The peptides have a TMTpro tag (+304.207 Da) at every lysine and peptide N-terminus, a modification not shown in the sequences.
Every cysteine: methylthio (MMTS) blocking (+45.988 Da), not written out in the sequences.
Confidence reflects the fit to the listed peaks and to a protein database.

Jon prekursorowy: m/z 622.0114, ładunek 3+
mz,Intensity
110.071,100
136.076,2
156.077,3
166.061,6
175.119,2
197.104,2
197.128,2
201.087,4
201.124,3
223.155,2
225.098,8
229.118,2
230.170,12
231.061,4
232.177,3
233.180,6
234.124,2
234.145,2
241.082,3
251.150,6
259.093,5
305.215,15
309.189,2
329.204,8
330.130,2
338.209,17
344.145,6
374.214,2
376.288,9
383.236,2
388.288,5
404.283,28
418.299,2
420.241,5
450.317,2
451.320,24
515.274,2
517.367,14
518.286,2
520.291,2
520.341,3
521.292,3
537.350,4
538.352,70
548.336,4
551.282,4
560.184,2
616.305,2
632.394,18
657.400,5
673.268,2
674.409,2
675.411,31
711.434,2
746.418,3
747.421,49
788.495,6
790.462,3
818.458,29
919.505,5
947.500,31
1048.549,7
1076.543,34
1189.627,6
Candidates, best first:
  VLDDAEEIHSK	confident, 99%
Formula: C69[13C]14H136N16[15N]4O27 | Intensity explained: 85% | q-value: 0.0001 | Protein match: Small nuclear ribonucleoprotein E (SNRPE, P62304) | Protein positions: 57-67 | Measured neutral mass: 1863.012 Da | Cleavage: one end was not made by the enzyme | Order taken from the database: none
Assignments: 110.071 Imm-H, 197.104 internal-HS-28, 201.087 internal-AE, 201.124 internal-LD-28, 223.155 internal-IH-28, 225.098 internal-HS, 229.118 internal-LD, 231.061 internal-DD, 241.082 internal-EE-18, 251.150 internal-IH, 259.093 internal-EE, 305.215 tag ion, 329.204 y3-18^2, 330.130 internal-AEE, 338.209 y3^2, 344.145 internal-LDD, 376.288 a1, 404.283 b1, 451.320 y1, 517.367 b2, 520.341 y2-18, 538.352 y2, 632.394 b3, 657.400 y3-18, 675.411 y3, 747.421 b4, 788.495 y4, 790.462 a5, 818.458 b5, 919.505 a6, 947.500 b6, 1048.549 a7, 1076.543 b7, 1189.627 b8

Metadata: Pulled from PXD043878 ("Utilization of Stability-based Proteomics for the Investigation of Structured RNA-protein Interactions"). Species sampled: Homo sapiens. Sample details: strain: LNCaP; material: nuclear lysate. Proteolytic enzyme: trypsin. Acquired on Orbitrap Exploris 480 with HCD.